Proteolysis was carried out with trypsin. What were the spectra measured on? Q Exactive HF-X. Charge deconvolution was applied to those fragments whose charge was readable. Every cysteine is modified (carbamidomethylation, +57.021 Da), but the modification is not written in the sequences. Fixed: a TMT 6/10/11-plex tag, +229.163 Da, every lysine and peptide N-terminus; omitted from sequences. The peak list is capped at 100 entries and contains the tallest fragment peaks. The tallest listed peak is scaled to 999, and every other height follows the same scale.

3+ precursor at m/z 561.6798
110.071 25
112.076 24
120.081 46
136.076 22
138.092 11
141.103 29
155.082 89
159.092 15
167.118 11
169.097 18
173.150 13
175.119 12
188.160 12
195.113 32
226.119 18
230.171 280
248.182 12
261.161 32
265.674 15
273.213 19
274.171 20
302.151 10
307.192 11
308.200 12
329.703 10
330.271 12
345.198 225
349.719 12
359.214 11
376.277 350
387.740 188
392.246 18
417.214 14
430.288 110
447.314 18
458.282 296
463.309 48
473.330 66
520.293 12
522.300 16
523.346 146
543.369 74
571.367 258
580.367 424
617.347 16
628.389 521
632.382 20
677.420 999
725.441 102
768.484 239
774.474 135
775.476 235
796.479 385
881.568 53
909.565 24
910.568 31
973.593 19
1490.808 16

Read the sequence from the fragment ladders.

Given a precursor m/z of 561.6798 and a charge of 3+, the neutral mass equals 1682.018 Da.

The y ions, taken from the C-terminus, build up from water plus a proton (19.018):
y1 376.277: +357.259 = K(+229.16)
y2 523.346: +147.069 = F
y3 580.367: +57.021 = G
y4 677.420: +97.053 = P
y5 774.474: +97.054 = P
Gap between the last y ion and the whole peptide (MH+): 908.55 = residues not identified by this step

For the b series, read from the N-terminus and start from a proton (1.007):
b1 345.198: +344.191 = D with the terminal +229.16
b2 458.282: +113.084 = L/I
b3 571.367: +113.085 = L/I
b4 628.389: +57.022 = G
b5 725.441: +97.052 = P
b6 796.479: +71.038 = A
b7 909.565: +113.086 = L/I

The peptide DLIGPALPPGFK is the match, with a theoretical mass of 1682.017 Da. Telling L from I takes more than these masses.

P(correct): 0.99
Matched peaks: {"immonium F": 120.081, "int PA-CO": 141.103, "int GP": 155.082, "int PP-CO": 167.118, "int PA": 169.097, "int PP": 195.113, "int GPA": 226.119, "cleaved tag": 230.171, "int PGF": 302.151, "int LPP": 308.200, "b(1)": 345.198, "y(1)": 376.277, "y(5) 2+": 387.740, "a(2)": 430.288, "b(2)": 458.282, "y(2)": 523.346, "a(3)": 543.369, "b(3)": 571.367, "y(3)": 580.367, "b(4)": 628.389, "y(4)": 677.420, "b(5)": 725.441, "a(6)": 768.484, "y(5)": 774.474, "b(6)": 796.479, "a(7)": 881.568, "b(7)": 909.565}